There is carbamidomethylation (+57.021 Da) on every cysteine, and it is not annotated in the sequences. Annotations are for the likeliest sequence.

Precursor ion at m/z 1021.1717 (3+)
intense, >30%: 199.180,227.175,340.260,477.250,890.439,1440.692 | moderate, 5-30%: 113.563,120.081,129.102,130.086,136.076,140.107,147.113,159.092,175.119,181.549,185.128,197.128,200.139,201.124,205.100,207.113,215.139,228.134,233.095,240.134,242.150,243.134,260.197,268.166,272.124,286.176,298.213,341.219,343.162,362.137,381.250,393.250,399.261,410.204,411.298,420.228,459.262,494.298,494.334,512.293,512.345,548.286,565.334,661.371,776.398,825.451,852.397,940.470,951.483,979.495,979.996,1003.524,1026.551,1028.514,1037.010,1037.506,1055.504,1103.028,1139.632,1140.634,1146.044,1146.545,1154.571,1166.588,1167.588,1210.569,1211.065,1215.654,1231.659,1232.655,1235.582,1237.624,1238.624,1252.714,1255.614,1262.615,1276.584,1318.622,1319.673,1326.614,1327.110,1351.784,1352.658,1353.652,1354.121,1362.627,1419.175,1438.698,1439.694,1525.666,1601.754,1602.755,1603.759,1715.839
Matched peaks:
y1	147.113
y2	260.197
y3	420.228
y4	477.250
y5	548.286
y6	661.371
y7	776.398
y8	890.439
y9	1003.524
y10	1166.588
y11	1237.624
y12	1352.658
y13	1439.694
y14	1602.755
y15	1715.839
y18(2+)	979.495
b2	227.175
b3	340.260
b4	411.298
b5	512.345
y1-18	129.102
y1-17	130.086
b5-18	494.334
a2	199.180
int(LAG)	242.150
int(LAT-18)	268.166
int(LAT)	286.176
int(LLA)	298.213
int(LND)	343.162
int(TME)	362.137
int(LLAT)	399.261
imm. Y	136.076
y18(2+) M+1	979.996
y10 M+1	1167.588
y11 M+1	1238.624
y12 M+1	1353.652
y13 M+1	1440.692
y14 M+1	1603.759
Top candidate: LLLATMESMNGGKLYSN[Deamidated]AYLNDLAGCIK, 0.98
Theoretical neutral mass: 3060.4970 Da; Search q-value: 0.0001; Protein match: Aldehyde dehydrogenase 1A1 (ALDH1A1, P00352); Residues: 101-128; Measured neutral mass: 3060.493 Da; Order not shown by the fragments: M6-N10, G11-K13

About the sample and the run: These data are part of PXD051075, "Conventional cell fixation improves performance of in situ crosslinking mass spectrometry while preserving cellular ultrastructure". Species listed for the study: Escherichia coli and Homo sapiens. Conditions of this sample: strain: A549; material: cells; treatment: no fixation; dose: 1 mM labeling reagent; time: 30 min labeling; medium: Ham's F-12K with 10% FBS. The protease here was trypsin. Spectra from Orbitrap Eclipse, fragmentation method HCD.